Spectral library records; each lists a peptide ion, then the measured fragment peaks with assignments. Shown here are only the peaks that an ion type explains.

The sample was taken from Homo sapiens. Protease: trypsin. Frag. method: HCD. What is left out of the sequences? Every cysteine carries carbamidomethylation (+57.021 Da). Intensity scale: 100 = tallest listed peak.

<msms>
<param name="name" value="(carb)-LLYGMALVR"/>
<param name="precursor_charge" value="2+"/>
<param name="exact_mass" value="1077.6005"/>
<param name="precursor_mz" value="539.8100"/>
<moz>129.102 136.076 157.097 157.109 157.133 175.119 185.128 242.186 257.161 260.105 270.180 274.187 373.191 387.271 458.309 589.349 646.370 809.433 922.519</moz>
<I>44 28 49 3 3 32 3 3 4 3 27 3 3 4 10 13 76 100 33</I>
<ann>"a1" "immonium Y" "b1" "y1-H2O" "AL-CO internal" "y1" "AL internal" "a2" "y2-NH3" "GMA internal" "b2" "y2" "GMAL internal" "y3" "y4" "y5" "y6" "y7" "y8"</ann>
</msms>
Certainty: 90%

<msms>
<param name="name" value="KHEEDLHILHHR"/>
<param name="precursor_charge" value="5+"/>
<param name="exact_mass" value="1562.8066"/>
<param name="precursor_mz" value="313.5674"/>
<moz>125.071 156.592 158.092 175.119 223.155 225.122 249.134 251.150 267.109 271.494 281.664 294.167 295.148 310.162 338.207 364.234 378.177 406.732 449.238 511.174 562.321 622.247 675.402 735.332</moz>
<I>11 38 11 100 30 37 72 36 11 18 12 14 29 10 5 12 10 21 34 10 41 12 18 6</I>
<ann>"b2-NH3^2+" "y2^2+" "y1-NH3" "y1" "LH-CO internal" "y3^2+" "b2-NH3" "LH internal" "HE internal" "y6^3+" "y4^2+" "y2-H2O" "y2-NH3" "prec-NH3^5+" "y5^2+" "LHI internal" "b3-NH3" "y6^2+" "y3" "HEED internal" "y4" "b5-NH3" "y5" "b6-NH3"</ann>
</msms>
Certainty: 99%